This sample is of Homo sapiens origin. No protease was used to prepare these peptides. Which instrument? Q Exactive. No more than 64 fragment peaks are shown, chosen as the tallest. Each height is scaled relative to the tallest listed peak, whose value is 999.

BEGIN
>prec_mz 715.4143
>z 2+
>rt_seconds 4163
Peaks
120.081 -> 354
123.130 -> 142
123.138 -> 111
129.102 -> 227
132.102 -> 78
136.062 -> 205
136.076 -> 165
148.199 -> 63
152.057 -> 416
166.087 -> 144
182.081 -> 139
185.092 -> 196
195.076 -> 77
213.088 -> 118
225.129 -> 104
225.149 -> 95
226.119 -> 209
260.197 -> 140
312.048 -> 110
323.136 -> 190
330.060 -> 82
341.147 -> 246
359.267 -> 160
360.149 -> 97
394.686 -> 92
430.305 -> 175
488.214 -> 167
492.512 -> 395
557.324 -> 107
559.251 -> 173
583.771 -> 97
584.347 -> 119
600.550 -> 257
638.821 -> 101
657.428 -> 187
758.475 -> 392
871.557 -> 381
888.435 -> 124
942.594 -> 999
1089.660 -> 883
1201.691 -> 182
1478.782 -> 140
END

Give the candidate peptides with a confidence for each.
* DPQFALTNIAVLK (prob. 0.99)

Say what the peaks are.
  120.081 imm F
  129.102 y1-18
  185.092 a2
  195.076 b2-18
  213.088 b2
  226.119 int. PQ
  260.197 y2
  323.136 b3-18
  341.147 b3
  359.267 y3
  430.305 y4
  488.214 b4
  559.251 b5
  657.428 y6
  758.475 y7
  871.557 y8
  942.594 y9
  1089.660 y10

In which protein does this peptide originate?
HLA class II histocompatibility antigen, DQ alpha 1 chain (HLA-DQA1, P01909), residues 80 to 92.

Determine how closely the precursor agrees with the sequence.
m/z (calc) = 715.4061; error = +11.4 ppm.